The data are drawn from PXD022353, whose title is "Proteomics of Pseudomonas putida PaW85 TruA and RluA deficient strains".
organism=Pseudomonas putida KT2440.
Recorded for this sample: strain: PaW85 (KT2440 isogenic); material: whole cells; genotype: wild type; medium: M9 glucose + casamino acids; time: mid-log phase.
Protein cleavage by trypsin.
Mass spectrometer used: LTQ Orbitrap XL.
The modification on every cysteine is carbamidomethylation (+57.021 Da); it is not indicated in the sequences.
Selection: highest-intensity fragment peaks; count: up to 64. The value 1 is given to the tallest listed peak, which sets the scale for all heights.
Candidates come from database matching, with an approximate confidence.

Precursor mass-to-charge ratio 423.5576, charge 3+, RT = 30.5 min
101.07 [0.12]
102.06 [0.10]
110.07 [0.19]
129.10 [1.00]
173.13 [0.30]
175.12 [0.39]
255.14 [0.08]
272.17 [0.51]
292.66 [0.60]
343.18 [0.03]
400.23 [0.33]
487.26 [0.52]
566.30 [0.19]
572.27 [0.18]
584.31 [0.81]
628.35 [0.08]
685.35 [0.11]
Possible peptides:
1) LKQAEDPSQPR, 0.50
2) IKQAEDPSQPR, 0.50
Fragment annotation, assuming the first:
101.07  immonium Q
102.06  immonium E
175.12  y1+
255.14  y2-NH3+
272.17  y2+
292.66  y5++
343.18  b6++
400.23  y3+
487.26  y4+
566.30  y5-H2O+
584.31  y5+
685.35  b6+